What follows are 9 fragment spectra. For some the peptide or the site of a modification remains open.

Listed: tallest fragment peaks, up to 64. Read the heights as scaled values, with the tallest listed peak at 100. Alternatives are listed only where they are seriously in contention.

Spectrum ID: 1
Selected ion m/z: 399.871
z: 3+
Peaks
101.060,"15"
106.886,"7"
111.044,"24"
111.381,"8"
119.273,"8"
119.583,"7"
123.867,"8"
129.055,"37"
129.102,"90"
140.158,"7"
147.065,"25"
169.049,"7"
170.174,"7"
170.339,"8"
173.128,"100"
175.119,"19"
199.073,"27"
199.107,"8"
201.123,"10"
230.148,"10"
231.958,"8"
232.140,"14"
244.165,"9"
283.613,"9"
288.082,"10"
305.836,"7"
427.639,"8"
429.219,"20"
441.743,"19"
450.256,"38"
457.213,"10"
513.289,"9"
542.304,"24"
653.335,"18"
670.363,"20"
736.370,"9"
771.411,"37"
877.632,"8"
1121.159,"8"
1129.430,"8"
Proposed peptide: SLKTQLS(ph)QGR, confident
Fragment annotation: 173.128 = a2, 450.256 = y8-H3PO4++, 771.411 = y7-H3PO4, 542.304 = y5-H3PO4, 429.219 = y4-H3PO4, 670.363 = y6-H3PO4, 175.119 = y1, 232.140 = y2, 201.123 = b2

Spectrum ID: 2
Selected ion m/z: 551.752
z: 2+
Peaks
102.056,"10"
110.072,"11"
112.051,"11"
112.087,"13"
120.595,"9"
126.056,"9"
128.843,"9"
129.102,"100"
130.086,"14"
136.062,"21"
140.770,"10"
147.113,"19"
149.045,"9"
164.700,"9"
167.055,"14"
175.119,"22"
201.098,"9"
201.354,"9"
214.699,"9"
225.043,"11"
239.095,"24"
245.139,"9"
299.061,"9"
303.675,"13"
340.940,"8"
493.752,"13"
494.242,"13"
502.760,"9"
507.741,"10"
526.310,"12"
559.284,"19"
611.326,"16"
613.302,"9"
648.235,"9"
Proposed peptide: unknown

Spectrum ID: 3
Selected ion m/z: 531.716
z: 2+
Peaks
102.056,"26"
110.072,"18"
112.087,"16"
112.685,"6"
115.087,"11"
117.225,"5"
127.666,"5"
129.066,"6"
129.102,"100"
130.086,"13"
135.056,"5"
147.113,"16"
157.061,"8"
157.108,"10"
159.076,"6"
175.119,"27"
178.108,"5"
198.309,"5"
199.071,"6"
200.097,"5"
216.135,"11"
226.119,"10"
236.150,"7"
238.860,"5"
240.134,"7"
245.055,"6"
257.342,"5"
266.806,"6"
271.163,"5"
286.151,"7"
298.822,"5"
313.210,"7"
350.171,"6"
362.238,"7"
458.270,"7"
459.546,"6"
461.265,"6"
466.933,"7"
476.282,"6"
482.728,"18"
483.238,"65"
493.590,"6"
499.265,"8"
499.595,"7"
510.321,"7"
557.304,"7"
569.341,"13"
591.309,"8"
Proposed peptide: no reliable match

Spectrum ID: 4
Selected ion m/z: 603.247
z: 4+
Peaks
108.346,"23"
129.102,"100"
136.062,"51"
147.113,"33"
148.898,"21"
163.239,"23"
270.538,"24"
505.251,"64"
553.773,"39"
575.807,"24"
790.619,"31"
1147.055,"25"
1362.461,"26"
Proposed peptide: none found

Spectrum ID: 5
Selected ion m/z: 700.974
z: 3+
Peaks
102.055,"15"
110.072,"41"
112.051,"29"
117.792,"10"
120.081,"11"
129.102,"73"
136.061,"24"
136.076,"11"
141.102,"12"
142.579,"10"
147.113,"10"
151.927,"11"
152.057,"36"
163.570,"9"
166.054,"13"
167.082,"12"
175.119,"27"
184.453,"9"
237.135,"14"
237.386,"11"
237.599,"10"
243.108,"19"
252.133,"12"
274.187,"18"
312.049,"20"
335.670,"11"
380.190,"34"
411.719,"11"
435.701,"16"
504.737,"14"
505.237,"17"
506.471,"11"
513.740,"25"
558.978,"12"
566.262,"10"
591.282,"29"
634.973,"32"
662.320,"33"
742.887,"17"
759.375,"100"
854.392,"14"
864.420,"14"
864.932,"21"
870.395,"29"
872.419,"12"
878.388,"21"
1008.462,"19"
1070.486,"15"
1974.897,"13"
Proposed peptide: none found

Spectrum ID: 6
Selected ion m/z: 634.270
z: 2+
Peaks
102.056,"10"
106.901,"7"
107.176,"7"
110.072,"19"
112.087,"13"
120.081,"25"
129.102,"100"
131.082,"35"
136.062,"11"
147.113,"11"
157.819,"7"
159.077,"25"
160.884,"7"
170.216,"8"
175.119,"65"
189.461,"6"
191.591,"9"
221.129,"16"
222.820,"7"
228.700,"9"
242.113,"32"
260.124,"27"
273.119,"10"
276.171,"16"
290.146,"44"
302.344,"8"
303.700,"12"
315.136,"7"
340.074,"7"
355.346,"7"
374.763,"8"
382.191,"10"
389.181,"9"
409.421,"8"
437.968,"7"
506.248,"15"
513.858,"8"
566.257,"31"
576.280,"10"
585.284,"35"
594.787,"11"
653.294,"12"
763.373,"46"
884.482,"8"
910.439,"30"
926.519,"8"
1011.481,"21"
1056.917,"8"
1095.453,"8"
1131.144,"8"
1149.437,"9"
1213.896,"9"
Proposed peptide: none found

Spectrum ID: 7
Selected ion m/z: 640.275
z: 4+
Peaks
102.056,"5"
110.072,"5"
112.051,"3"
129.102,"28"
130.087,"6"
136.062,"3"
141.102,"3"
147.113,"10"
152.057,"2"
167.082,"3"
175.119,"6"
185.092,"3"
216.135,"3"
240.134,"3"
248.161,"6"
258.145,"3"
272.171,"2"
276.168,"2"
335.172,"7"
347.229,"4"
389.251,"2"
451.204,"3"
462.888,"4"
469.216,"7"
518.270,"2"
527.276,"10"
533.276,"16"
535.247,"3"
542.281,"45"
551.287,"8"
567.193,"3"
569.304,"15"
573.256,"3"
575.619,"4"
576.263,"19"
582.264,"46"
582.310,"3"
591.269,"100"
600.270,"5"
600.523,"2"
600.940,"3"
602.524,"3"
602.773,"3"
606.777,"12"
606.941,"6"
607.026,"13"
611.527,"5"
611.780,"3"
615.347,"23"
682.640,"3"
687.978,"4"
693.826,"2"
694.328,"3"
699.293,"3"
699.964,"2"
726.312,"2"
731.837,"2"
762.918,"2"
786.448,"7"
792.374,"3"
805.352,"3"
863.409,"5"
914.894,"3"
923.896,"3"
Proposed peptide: unidentified

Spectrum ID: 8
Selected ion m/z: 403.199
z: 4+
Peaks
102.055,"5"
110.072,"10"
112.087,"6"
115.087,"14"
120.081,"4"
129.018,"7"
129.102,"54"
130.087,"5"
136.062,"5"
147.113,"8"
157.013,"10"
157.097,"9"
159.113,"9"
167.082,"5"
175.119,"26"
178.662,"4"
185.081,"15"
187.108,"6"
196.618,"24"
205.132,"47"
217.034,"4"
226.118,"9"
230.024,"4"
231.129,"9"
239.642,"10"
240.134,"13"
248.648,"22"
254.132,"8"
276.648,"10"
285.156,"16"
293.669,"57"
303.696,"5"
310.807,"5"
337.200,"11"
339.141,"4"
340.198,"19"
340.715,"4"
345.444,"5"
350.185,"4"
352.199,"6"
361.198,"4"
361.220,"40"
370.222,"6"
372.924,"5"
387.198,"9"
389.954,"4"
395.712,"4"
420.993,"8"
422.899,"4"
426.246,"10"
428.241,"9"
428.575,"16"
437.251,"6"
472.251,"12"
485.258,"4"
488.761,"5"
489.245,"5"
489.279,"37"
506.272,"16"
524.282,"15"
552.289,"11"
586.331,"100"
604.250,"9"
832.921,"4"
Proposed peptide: unknown

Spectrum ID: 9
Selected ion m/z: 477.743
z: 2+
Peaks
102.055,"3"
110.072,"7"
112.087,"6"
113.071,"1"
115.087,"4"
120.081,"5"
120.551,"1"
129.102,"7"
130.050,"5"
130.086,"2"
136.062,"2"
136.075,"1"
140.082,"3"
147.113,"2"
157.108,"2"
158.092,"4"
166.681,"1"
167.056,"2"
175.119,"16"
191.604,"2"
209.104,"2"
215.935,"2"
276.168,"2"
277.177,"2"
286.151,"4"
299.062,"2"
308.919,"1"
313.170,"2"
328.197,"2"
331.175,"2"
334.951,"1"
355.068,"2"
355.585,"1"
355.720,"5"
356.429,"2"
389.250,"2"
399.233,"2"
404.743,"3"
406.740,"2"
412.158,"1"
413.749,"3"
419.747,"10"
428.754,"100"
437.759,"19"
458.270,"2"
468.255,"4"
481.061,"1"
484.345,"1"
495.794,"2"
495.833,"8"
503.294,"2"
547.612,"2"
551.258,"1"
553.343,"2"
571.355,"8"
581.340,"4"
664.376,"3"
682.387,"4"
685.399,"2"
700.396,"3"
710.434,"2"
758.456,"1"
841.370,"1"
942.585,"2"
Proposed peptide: no confident match

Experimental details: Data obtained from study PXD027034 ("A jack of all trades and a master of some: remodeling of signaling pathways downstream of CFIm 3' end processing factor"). The biological material was derived from Homo sapiens. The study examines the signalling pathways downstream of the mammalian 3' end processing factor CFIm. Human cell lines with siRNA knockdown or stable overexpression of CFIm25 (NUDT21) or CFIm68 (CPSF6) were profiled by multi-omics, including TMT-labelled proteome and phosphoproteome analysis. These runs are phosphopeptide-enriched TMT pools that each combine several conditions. The instrument was Q Exactive HF.